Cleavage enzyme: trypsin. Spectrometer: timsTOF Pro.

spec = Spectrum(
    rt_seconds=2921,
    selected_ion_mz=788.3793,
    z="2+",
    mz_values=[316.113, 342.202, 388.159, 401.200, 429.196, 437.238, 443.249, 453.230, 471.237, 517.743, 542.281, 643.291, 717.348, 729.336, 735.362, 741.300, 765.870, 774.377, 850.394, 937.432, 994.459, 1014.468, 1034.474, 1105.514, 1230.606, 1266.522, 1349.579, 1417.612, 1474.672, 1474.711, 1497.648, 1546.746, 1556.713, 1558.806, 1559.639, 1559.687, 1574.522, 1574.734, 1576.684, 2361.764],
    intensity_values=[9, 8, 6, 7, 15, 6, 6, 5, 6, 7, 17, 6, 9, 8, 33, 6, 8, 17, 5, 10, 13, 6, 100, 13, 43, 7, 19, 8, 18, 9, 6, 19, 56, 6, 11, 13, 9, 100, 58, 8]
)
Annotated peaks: 735.36 -> y6 | 850.39 -> y7 | 937.43 -> y8 | 1034.47 -> y9 | 517.74 -> y9++ | 1105.51 -> y10 | 1349.58 -> y12 | 342.20 -> b3 | 471.24 -> b4 | 542.28 -> b5 | 717.35 -> y6-H2O | 453.23 -> b4-H2O | 443.25 -> a4 | 316.11 -> internal DEA | 429.20 -> internal IDEA
First choice: IIDEAPSDPTQDFK
Assignment confidence: high
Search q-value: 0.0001 | Protein match: Ubiquitin carboxyl-terminal hydrolase (usp5, A0A8D0AKQ6) | Measured neutral mass: 1574.744 Da | Residues the ladder does not order: P9-K14